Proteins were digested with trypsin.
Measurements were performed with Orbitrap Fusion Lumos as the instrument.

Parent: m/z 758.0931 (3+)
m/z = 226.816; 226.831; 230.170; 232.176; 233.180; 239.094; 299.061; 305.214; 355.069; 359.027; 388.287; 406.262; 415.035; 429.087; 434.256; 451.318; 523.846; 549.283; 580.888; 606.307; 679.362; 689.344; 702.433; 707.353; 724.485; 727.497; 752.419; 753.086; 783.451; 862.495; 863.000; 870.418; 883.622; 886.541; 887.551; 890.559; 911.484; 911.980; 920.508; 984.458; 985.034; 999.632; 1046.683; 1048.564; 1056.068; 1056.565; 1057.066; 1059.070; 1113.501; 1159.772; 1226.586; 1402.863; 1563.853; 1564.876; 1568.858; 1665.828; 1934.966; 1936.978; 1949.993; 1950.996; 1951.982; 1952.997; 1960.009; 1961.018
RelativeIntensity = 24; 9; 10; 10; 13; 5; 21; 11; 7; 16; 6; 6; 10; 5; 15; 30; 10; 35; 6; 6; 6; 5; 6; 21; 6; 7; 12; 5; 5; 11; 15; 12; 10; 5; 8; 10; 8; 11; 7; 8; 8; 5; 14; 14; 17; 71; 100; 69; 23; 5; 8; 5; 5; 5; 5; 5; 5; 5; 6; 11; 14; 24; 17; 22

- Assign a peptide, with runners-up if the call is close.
    (tmtpro)-EN(deam)GTYNEIYK(tmtpro)K(tmtpro) (confidence 0.99)

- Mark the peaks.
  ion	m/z
whole tag	305.21
a1	406.26
b1	434.26
y1	451.32
y3(2+)	523.85
b2	549.28
b3	606.31
a4	679.36
b4-H2O	689.34
b4	707.35
p-NH3(3+)	752.42
y9(2+)	862.50
y9(2+) isotope	863.00
b5	870.42
y2	883.62
b10(2+)	911.48
b10(2+) isotope	911.98
b6	984.46
y3	1046.68
b7	1113.50
y4	1159.77
b8	1226.59
y6	1402.86

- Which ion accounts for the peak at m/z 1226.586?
  m/z 1226.586: b8, the first 8 residues (ENGTYNEI), charge 1+.

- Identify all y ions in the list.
  y1, y2, y3, y4, y6 and y9.

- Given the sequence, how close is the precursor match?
  Compared with the calculated m/z (758.0929), the error amounts to +0.3 ppm.